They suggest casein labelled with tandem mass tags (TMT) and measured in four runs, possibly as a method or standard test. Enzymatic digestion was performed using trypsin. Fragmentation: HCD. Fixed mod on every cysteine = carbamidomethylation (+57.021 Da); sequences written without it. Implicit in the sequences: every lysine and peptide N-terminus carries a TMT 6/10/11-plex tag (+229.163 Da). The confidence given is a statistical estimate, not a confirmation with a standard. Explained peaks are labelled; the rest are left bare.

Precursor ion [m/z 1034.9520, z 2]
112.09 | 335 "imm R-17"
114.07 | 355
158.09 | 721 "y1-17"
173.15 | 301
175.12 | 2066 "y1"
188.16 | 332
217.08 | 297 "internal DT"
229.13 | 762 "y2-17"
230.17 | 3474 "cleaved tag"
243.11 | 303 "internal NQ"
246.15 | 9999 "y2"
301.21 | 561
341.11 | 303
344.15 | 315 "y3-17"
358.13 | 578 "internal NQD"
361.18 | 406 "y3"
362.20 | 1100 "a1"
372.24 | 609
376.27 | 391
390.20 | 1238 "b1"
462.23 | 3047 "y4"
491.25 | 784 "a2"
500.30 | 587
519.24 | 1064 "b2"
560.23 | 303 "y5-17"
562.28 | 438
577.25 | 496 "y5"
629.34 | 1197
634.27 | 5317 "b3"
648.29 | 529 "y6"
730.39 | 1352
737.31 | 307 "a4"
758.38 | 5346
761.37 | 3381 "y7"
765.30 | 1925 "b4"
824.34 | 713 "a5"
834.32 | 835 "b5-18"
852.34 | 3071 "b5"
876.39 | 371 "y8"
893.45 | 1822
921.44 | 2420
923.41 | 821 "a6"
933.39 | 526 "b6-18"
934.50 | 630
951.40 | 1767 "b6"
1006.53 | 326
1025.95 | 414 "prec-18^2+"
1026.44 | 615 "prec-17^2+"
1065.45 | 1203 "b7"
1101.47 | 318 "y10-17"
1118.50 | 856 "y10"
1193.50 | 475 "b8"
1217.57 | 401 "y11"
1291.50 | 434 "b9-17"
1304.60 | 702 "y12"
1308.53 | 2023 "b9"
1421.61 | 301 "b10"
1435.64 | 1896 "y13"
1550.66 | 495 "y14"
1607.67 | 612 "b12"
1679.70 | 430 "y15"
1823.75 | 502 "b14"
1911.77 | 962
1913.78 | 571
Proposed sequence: CEDMSVNQDLADTDAR
ID confidence: almost certain
PTMs: only the fixed ones; Elemental formula: C78[13C]4H134N23[15N]O34S2; Theoretical neutral mass: 2067.9040 Da; Error: -7.0 ppm; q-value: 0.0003; Residues the ladder does not order: none